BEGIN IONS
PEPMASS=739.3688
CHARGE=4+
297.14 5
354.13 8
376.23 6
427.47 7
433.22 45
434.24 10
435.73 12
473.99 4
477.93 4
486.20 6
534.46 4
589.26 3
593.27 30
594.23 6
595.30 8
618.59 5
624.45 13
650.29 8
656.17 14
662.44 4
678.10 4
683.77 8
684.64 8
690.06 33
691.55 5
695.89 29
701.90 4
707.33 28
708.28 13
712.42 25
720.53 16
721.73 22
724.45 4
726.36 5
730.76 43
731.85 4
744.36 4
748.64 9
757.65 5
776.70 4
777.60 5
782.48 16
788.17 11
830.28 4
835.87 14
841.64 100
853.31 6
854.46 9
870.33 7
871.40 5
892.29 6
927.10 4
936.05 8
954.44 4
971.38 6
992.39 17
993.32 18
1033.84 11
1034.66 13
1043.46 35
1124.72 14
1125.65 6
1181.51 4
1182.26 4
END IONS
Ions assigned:
mz,ion
376.23,y_1
433.22,y_2
593.27,y_3
297.14,y_3^2
707.33,y_4
870.33,y_5
435.73,y_5^2
971.38,y_6
744.36,y_11^2
936.05,b_14^2
992.39,b_15^2
1043.46,b_16^2
954.44,y_6-17
1124.72,b_17^2 or y_16-18^2
434.24,y_2+i
594.23,y_3+i
708.28,y_4+i
871.40,y_5+i
Candidate sequences:
1. (tmt)-NSSGNGNSYK(tmt)SNDSLTYNC(cam)GK(tmt) (confidence 99%)
Modifications: a TMT 6/10/11-plex tag on the N-terminus, a TMT 6/10/11-plex tag on K10, carbamidomethylation on C19 and a TMT 6/10/11-plex tag on K21 | Elemental formula: C114[13C]12H199N32[15N]3O44S | Monoisotopic mass: 2953.4444 Da | Error: +0.6 ppm | Intensity explained: 32% | Cleavages seen: 8 of 20 | Protein: mRNA-decapping enzyme subunit 1 (DCP1, Q12517) | Residues: 110-130 | Organism: Saccharomyces cerevisiae | Neutral mass: 2953.446 Da

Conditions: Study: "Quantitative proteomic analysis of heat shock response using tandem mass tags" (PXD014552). Taxonomy: Saccharomyces cerevisiae. Yeast proteome changes during the heat shock response were quantified with TMT 2-plex labelling to assess the precision of peptide-level quantitation using multinotch MS3. Each labelled mix combines two conditions, was fractionated by basic-pH reversed-phase chromatography, and was analysed as a series of fractions; three such experiments were run. The sample: run type: fraction series; method: TMT 2-plex, multinotch SPS-MS3, Orbitrap Fusion; fraction: super-fraction 4. Fragments were measured at unit resolution, so match them within 0.5 m/z.